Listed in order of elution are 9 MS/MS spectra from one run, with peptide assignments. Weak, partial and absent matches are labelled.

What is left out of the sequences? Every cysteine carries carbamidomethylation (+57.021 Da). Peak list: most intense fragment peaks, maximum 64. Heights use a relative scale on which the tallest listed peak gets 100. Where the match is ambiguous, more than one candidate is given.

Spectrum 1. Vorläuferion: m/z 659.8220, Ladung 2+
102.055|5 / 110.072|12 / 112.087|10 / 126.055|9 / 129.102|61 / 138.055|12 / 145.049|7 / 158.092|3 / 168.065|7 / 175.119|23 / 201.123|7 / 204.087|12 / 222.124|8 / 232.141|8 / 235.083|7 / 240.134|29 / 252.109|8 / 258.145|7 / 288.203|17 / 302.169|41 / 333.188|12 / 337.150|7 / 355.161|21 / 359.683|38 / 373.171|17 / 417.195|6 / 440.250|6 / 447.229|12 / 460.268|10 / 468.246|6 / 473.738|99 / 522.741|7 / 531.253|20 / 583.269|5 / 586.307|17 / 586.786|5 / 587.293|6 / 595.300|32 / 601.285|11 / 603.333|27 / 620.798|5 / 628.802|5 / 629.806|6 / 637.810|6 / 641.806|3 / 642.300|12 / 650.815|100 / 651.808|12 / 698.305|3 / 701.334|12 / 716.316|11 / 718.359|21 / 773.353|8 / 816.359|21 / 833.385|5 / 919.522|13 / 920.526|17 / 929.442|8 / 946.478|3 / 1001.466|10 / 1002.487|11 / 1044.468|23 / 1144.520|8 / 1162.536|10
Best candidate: no peptide assigned

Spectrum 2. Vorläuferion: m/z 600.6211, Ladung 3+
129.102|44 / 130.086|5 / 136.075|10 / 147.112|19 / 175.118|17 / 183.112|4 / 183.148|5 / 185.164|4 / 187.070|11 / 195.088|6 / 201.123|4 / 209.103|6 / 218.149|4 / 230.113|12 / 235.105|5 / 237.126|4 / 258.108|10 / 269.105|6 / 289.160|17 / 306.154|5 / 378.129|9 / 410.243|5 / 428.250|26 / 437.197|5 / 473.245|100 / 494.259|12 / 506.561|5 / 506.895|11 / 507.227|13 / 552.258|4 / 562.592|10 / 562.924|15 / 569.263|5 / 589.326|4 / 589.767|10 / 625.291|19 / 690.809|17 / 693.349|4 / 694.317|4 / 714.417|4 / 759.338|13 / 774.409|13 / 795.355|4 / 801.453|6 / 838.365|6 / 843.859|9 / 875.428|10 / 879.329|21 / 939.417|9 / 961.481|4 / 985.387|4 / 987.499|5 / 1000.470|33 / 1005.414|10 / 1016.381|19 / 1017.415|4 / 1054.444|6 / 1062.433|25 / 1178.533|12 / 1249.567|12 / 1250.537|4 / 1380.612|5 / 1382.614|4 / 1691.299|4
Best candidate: IPAHMAGCCSLKPSGGR picked at isotope +1
Confidence: 99%
Lower-ranked matches: none in contention
PTMs: only the fixed ones | Monoisotopic mass: 1797.8437 Da | Order taken from the database: P2-A3, G7-C8, L11-K12, P13-S14
Peak annotations: y1 = 175.118 | y3 = 289.160 | y5 = 473.245 | y5^2+ = 237.126 | y7 = 714.417 | y8 = 801.453 | y9 = 961.481 | y11 = 1178.533 | y11^2+ = 589.767 | y12 = 1249.567 | y12^2+ = 625.291 | y13 = 1380.612 | y13^2+ = 690.809 | y14^2+ = 759.338 | y14^3+ = 506.561 | y16^3+ = 562.592 | b8 = 838.365 | y10-H2O^2+ = 552.258 | a2 = 183.148 | internal PAH = 306.154 | internal PAHM = 437.197 | y14^3+ isotope = 506.895 | y14^3+ 2nd isotope = 507.227 | y16^3+ isotope = 562.924

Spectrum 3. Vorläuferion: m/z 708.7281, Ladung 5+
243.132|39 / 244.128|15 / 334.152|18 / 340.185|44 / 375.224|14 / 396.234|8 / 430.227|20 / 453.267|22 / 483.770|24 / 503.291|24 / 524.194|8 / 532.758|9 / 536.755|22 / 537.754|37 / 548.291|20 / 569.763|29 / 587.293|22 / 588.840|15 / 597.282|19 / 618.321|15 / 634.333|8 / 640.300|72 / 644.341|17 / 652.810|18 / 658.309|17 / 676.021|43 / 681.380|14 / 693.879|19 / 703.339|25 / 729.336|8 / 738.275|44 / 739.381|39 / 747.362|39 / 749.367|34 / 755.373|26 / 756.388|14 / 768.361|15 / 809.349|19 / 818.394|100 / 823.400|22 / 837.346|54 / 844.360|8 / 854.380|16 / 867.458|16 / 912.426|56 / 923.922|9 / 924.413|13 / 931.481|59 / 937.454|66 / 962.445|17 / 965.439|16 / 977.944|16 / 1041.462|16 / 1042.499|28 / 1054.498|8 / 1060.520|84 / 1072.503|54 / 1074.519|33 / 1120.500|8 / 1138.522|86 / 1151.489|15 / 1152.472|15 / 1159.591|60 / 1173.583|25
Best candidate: IEGEPELILDKPSEEKDEDSM(ox)PEYDEETKK picked at isotope +1
Confidence: 90%
Lower-ranked matches: none in contention
PTMs: oxidation on M21 | Monoisotopic mass: 3537.6080 Da | Order taken from the database: I1-E2, G3-L7, I8-K11, P12-M21, E26-K30
Peak annotations: y5 = 634.333 | y6 = 749.367 | y7 = 912.426 | y8 = 1041.462 | y9 = 1138.522 | y9^2+ = 569.763 | y19^2+ = 1151.489 | y23^3+ = 924.413 | b2 = 243.132 | b7 = 768.361 | y9-H2O = 1120.500

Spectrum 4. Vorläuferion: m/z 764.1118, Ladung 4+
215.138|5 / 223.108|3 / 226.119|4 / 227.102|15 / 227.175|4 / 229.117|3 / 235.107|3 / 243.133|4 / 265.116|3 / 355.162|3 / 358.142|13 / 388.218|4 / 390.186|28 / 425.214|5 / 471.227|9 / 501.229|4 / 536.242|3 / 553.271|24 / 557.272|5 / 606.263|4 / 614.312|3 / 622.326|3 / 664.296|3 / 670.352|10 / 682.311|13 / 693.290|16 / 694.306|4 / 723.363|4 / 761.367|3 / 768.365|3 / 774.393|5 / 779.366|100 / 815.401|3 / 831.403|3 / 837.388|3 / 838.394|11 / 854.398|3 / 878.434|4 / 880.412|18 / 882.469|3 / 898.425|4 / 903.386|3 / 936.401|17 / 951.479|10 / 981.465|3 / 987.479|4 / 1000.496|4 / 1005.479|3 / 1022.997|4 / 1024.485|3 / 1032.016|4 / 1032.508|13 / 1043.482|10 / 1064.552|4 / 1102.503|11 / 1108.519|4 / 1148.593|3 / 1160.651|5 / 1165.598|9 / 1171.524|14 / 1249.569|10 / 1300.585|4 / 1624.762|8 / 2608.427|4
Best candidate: KAPEMLSTEDFFLDKEGAYTPEQSYR picked at isotope +1
Confidence: 99%
Lower-ranked matches: none in contention
PTMs: none | Monoisotopic mass: 3051.4172 Da | Order taken from the database: K1-M5, S7-E9, F12-D14, G17-A18, S24-R26
Peak annotations: y3 = 425.214 | y4 = 553.271 | y5 = 682.311 | y6 = 779.366 | y6^2+ = 390.186 | y7 = 880.412 | y8 = 1043.482 | y10 = 1171.524 | y11 = 1300.585 | b5 = 557.272 | b6 = 670.352 | b9 = 987.479 | b10 = 1102.503 | b11 = 1249.569 | b14 = 1624.762 | b18^2+ = 1005.479 | y4-NH3 = 536.242 | y5-H2O = 664.296 | y6-H2O = 761.367 | y17-H2O^2+ = 1024.485 | internal PE = 227.102 | internal LD = 229.117 | internal AY = 235.107 | internal YT = 265.116 | internal PEQ = 355.162 | internal PEM = 358.142 | internal PEML = 471.227

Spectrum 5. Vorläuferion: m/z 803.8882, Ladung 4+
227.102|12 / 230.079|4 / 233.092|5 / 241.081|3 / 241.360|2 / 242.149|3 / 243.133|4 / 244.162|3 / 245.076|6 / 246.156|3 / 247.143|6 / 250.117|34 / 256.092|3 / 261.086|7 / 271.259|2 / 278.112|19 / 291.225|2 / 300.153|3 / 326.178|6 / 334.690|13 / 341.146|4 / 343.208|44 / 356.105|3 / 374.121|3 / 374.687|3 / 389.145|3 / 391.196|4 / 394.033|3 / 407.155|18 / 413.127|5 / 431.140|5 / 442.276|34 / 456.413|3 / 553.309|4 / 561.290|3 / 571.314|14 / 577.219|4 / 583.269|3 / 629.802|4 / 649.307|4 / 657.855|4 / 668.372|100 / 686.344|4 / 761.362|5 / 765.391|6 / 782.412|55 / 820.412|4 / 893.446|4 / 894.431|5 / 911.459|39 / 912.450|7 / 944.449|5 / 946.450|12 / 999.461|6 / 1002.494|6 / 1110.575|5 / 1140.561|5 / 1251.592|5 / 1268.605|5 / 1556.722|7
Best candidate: NYESTIQALHEQAASLGEEDLENPEVPAR picked at isotope +2
Confidence: 90%
Lower-ranked matches: none in contention
PTMs: none | Monoisotopic mass: 3209.5113 Da | Order taken from the database: N1-Y2, S4-A14, S15-E18, E19-L21, A28-R29
Peak annotations: y2 = 246.156 | y3 = 343.208 | y4 = 442.276 | y5 = 571.314 | y6 = 668.372 | y6^2+ = 334.690 | y7 = 782.412 | y8 = 911.459 | y11 = 1268.605 | b2 = 278.112 | b3 = 407.155 | b14 = 1556.722 | y3-NH3 = 326.178 | y5-H2O = 553.309 | y7-NH3 = 765.391 | y8-H2O = 893.446 | y8-NH3 = 894.431 | y10-H2O^2+ = 561.290 | y11-NH3 = 1251.592 | b2-NH3 = 261.086 | b3-H2O = 389.145 | b5-H2O = 577.219 | b9-H2O = 1002.494 | a2 = 250.117 | internal PE = 227.102 | internal IQ = 242.149 | internal LE = 243.133 | internal ED = 245.076 | internal LGE = 300.153 | internal ENP = 341.146 | internal EED-H2O = 356.105 | internal EED = 374.121 | internal GEED = 431.140

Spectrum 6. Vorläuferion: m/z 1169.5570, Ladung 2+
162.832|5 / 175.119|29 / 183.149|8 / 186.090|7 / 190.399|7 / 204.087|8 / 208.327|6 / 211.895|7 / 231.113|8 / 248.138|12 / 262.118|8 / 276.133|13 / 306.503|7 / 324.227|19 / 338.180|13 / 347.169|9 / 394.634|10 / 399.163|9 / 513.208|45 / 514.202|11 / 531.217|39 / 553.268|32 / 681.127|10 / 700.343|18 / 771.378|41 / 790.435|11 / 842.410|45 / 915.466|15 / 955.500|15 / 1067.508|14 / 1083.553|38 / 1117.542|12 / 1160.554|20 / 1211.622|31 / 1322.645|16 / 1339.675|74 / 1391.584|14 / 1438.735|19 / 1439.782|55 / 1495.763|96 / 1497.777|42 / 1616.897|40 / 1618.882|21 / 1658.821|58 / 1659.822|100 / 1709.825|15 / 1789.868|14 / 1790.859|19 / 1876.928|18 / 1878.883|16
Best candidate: QFANSMYGVQQQLAAFNTYR picked at isotope +1
Confidence: 98%
Lower-ranked matches: none in contention
PTMs: none | Monoisotopic mass: 2336.1008 Da | Order taken from the database: Q1-F2, N17-T18
Peak annotations: y1 = 175.119 | y2 = 338.180 | y4 = 553.268 | y5 = 700.343 | y6 = 771.378 | y7 = 842.410 | y8 = 955.500 | y9 = 1083.553 | y10 = 1211.622 | y11 = 1339.675 | y12 = 1438.735 | y13 = 1495.763 | y14 = 1658.821 | y15 = 1789.868 | y16 = 1876.928 | b2 = 276.133 | b3 = 347.169 | y11-NH3 = 1322.645 | b5-NH3 = 531.217 | a2 = 248.138 | prec-NH3^2+ = 1160.554 | internal FN = 262.118 | y14 isotope = 1659.822 | y15 isotope = 1790.859

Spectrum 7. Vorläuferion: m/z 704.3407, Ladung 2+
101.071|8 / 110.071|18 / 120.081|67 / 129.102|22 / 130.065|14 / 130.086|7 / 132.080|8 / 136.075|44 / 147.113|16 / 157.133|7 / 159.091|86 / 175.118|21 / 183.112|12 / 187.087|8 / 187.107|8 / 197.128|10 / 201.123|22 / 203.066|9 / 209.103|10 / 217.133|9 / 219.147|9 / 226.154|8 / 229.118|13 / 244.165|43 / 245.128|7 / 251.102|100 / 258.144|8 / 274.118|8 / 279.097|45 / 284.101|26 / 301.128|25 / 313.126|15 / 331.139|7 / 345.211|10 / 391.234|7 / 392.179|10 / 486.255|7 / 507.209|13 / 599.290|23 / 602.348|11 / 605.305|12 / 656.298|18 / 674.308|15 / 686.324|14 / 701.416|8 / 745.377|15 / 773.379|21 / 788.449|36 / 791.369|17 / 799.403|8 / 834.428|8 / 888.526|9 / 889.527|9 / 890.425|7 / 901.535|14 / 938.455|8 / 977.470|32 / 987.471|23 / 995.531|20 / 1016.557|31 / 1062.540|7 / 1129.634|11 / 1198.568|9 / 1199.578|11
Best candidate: GSWVSVADMLADR picked at isotope +1
Confidence: 85%
Lower-ranked matches: none in contention
PTMs: none | Monoisotopic mass: 1405.6660 Da | Order taken from the database: G1-W3, S5-V6, A7-D8, M9-D12
Peak annotations: y1 = 175.118 | y5 = 605.305 | y7 = 791.369 | y9 = 977.470 | b3 = 331.139 | b3-H2O = 313.126 | W immonium = 159.091

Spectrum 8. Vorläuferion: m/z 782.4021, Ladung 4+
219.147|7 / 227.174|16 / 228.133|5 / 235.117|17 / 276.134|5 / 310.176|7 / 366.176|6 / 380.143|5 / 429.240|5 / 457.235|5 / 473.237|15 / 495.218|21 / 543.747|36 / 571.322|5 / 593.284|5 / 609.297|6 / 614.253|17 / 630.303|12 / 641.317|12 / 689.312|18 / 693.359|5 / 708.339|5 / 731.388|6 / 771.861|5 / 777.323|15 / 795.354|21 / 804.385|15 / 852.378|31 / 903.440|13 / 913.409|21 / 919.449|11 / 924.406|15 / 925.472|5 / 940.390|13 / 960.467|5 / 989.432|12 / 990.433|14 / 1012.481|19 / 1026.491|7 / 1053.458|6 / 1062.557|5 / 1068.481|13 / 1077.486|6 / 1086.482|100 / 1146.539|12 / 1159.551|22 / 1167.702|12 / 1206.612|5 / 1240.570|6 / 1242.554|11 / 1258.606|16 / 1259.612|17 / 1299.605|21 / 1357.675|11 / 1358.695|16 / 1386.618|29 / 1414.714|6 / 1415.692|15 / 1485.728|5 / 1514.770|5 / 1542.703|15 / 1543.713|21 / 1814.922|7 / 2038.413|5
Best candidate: LLGSFQNIEHVFVVGVSGGVPHYTDYYK picked at isotope +1
Confidence: 90%
Lower-ranked matches: none in contention
PTMs: none | Monoisotopic mass: 3124.5658 Da | Order taken from the database: G3-F12, G15-V16, T24-D25, Y27-K28
Peak annotations: y2 = 310.176 | y3 = 473.237 | y5 = 689.312 | y6 = 852.378 | y7 = 989.432 | y7^2+ = 495.218 | y8 = 1086.482 | y8^2+ = 543.747 | y9^2+ = 593.284 | y11 = 1299.605 | y12 = 1386.618 | y14 = 1542.703 | y14^2+ = 771.861 | b2 = 227.174 | b12^2+ = 693.359 | y8-H2O = 1068.481 | internal NI = 228.133 | internal PH = 235.117 | internal FQ = 276.134 | internal EHV = 366.176 | internal YTD = 380.143 | internal PHYTD = 614.253 | y7 isotope = 990.433 | y14 isotope = 1543.713

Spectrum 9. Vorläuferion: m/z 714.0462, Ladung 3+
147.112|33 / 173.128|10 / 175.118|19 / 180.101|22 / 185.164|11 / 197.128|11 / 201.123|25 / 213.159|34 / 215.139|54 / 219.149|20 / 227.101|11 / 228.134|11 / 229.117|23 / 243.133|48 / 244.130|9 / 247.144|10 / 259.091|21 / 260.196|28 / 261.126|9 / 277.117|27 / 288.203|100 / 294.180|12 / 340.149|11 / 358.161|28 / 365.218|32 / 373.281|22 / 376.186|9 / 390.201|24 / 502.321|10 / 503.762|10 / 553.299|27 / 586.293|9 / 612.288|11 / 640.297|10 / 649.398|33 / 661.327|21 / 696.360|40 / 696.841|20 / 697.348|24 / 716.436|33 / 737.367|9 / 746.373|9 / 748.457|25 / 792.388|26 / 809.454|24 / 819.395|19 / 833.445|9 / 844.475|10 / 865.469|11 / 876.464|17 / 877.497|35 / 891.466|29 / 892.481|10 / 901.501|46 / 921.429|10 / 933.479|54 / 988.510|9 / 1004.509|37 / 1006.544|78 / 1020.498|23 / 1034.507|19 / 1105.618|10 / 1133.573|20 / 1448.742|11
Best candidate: IEDKGKTDFVEEVFELIK picked at isotope +1
Confidence: 99%
Lower-ranked matches: none in contention
PTMs: none | Monoisotopic mass: 2138.1147 Da | Order taken from the database: I1-E2, K4-F9
Peak annotations: y1 = 147.112 | y2 = 260.196 | y3 = 373.281 | y4 = 502.321 | y5 = 649.398 | y6 = 748.457 | y7 = 877.497 | y8 = 1006.544 | y9 = 1105.618 | b2 = 243.133 | b3 = 358.161 | b9 = 1034.507 | b10 = 1133.573 | b14^2+ = 819.395 | y17-H2O^2+ = 1004.509 | b3-H2O = 340.149 | b13-NH3^2+ = 737.367 | b17-NH3^2+ = 988.510 | a2 = 215.139 | internal FVE = 376.186 | internal FEL = 390.201

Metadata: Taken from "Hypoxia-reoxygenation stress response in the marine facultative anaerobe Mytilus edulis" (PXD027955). Sample source (organism): Mytilus edulis. Recorded for this sample: material: digestive gland mitochondria; extract: phosphoprotein enrichment; treatment: hypoxia-reoxygenation (10 min anoxia, 15 min reoxygenation). The protease here was trypsin. The measurements were made on Q Exactive.